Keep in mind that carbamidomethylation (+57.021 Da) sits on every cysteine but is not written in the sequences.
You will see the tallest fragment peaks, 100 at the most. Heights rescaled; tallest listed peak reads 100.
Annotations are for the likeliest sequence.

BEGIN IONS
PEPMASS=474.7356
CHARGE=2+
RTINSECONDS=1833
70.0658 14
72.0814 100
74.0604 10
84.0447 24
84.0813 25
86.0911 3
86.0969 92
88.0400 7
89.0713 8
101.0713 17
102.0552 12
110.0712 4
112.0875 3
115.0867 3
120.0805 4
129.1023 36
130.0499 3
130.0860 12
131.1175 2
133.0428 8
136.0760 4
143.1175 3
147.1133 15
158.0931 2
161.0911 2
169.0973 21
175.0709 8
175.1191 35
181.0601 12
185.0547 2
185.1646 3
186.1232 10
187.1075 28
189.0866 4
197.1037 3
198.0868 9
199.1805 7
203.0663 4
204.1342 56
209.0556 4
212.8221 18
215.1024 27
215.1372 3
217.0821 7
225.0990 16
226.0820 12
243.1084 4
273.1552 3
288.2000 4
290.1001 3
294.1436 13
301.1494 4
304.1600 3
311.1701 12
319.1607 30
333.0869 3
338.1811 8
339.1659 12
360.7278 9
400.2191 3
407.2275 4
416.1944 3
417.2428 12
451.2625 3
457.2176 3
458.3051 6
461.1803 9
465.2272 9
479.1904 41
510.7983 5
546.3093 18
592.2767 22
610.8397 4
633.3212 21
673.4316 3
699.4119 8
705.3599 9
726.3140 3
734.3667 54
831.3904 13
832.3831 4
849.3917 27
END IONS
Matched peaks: 72.0814 -> immonium V, 74.0604 -> immonium T, 84.0447 -> immonium E-H2O, 86.0969 -> immonium L/I, 88.0400 -> immonium D, 102.0552 -> immonium E, 112.0875 -> immonium R-NH3, 158.0931 -> y(1)-NH3, 175.1191 -> y(1), 187.1075 -> a(2), 215.1024 -> b(2), 304.1600 -> y(2), 400.2191 -> y(3)-NH3, 416.1944 -> y(7)-H2O++, 417.2428 -> y(3), 633.3212 -> y(5), 734.3667 -> y(6), 831.3904 -> y(7)-H2O, 849.3917 -> y(7)
Likeliest peptide: VDTSELER
Confidence in the match: confident
Next best: none close
Modified residues: none
Theoretical neutral mass: 947.4560 Da
Error: +0.7 ppm
Share of listed intensity explained: 43%
Bonds covered: 6 of 7
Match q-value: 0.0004
Protein: Secretory carrier-associated membrane protein (DPMN_110234, A0A9D4KBR6)
Location: 83-90

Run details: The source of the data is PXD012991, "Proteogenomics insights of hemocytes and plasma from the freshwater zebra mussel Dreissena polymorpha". The sample was obtained from Dreissena polymorpha. Proteolysis: trypsin. Data acquired on Q Exactive.